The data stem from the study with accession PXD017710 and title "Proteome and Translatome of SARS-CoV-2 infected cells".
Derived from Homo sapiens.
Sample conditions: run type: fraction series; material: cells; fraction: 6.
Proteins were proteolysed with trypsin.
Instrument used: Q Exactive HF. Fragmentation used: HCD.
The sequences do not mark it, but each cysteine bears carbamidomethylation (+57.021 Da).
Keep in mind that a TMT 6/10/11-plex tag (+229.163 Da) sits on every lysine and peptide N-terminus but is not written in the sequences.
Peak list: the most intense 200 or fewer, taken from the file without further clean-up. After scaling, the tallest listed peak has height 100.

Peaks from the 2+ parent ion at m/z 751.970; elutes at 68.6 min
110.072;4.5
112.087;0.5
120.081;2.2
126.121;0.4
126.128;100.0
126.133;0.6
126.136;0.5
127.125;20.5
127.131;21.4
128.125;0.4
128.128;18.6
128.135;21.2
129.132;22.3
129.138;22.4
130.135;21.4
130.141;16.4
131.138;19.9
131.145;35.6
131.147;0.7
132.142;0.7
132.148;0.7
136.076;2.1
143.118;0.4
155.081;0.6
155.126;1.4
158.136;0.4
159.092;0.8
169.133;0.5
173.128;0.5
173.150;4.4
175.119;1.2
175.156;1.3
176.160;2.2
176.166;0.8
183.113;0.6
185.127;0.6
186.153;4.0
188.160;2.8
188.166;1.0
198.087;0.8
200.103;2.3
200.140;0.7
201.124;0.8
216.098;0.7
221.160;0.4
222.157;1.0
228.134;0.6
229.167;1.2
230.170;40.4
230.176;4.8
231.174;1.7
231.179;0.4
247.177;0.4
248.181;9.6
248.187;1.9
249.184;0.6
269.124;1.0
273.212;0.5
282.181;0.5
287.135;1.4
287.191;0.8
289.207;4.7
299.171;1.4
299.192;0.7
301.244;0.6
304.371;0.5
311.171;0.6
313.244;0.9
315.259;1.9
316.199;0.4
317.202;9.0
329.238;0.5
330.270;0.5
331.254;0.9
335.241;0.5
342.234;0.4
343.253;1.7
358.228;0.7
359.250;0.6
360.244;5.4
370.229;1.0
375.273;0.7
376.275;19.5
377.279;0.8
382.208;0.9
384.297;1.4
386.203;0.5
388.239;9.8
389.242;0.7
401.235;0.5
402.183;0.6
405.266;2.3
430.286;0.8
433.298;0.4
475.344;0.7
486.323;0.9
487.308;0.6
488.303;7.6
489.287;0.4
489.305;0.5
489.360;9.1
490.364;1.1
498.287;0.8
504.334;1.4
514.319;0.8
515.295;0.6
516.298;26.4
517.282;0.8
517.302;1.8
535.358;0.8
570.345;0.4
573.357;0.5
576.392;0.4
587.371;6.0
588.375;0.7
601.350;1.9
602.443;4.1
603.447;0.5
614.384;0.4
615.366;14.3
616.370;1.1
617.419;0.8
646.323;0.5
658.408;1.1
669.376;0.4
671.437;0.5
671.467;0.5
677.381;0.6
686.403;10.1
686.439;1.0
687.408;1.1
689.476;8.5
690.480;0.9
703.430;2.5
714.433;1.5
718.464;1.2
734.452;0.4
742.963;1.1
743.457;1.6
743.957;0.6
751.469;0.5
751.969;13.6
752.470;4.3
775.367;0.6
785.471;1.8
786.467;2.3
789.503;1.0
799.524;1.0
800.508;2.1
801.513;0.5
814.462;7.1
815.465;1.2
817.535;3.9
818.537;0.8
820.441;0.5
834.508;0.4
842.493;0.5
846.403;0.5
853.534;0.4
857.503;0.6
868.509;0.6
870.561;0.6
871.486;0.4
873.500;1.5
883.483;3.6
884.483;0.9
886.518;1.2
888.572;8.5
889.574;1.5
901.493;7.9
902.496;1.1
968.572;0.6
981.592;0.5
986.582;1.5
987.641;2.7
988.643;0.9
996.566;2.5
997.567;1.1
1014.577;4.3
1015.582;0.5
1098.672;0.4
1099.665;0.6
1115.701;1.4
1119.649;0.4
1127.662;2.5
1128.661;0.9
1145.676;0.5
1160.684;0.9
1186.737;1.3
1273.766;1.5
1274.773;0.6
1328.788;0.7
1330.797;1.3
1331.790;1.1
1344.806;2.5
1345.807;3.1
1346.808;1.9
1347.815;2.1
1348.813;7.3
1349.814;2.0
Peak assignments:
* 376.275 = y1
* 489.360 = y2
* 602.443 = y3
* 689.476 = y4
* 817.535 = y5
* 888.572 = y6
* 987.641 = y7
* 1115.701 = y8
* 1186.737 = y9
* 317.202 = b1
* 388.239 = b2
* 516.298 = b3
* 615.366 = b4
* 686.403 = b5
* 814.462 = b6
* 901.493 = b7
* 1014.577 = b8
* 1127.662 = b9
* 359.250 = y1-NH3
* 671.467 = y4-H2O
* 799.524 = y5-H2O
* 800.508 = y5-NH3
* 870.561 = y6-H2O
* 1098.672 = y8-NH3
* 370.229 = b2-H2O
* 498.287 = b3-H2O
* 669.376 = b5-NH3
* 883.483 = b7-H2O
* 996.566 = b8-H2O
* 289.207 = a1
* 360.244 = a2
* 488.303 = a3
* 587.371 = a4
* 658.408 = a5
* 786.467 = a6
* 873.500 = a7
* 986.582 = a8
* 1099.665 = a9
* 742.963 = precursor-H2O^2+
* 743.457 = precursor-NH3^2+
* 751.969 = precursor^2+
* 173.128 = int(SL-CO)
* 183.113 = int(SL-H2O)
* 198.087 = int(QS-H2O)
* 200.103 = int(AQ)
* 200.140 = int(QV-CO)
* 201.124 = int(SL)
* 216.098 = int(QS)
* 228.134 = int(QV)
* 269.124 = int(AQS-H2O)
* 287.135 = int(AQS)
* 299.171 = int(AQV)
* 386.203 = int(VAQS)
* 230.170 = tag ion
* 126.121 = tag reporter
* 126.128 = tag reporter
* 126.133 = tag reporter
* 126.136 = tag reporter
* 127.125 = tag reporter
* 127.131 = tag reporter
* 128.125 = tag reporter
* 128.128 = tag reporter
* 128.135 = tag reporter
* 129.132 = tag reporter
* 129.138 = tag reporter
* 130.135 = tag reporter
* 130.141 = tag reporter
* 131.138 = tag reporter
* 131.145 = tag reporter
* 131.147 = tag reporter
* 132.142 = tag reporter M+1
* 132.148 = tag reporter M+1
* 231.174 = tag ion M+1
* 377.279 = y1 M+1
* 389.242 = b2 M+1
* 489.305 = a3 M+1
* 490.364 = y2 M+1
* 517.302 = b3 M+1
* 588.375 = a4 M+1
* 603.447 = y3 M+1
* 616.370 = b4 M+1
* 687.408 = b5 M+1
* 690.480 = y4 M+1
* 743.957 = precursor-NH3^2+ M+1
* 752.470 = precursor^2+ M+1
* 801.513 = y5-NH3 M+1
* 815.465 = b6 M+1
* 818.537 = y5 M+1
* 884.483 = b7-H2O M+1
* 889.574 = y6 M+1
* 902.496 = b7 M+1
* 988.643 = y7 M+1
* 997.567 = b8-H2O M+1
* 1015.582 = b8 M+1
* 1128.661 = b9 M+1
Likeliest peptide: SAQVAQSLLK
Conf.: 99%
Monoisotopic mass: 1501.9234 Da | Explained intensity: 83% | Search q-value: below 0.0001 | Source protein: Midasin (MDN1, Q9NU22) | Protein's organism: Homo sapiens | Observed mass: 1501.925 Da | Residues the ladder does not order: none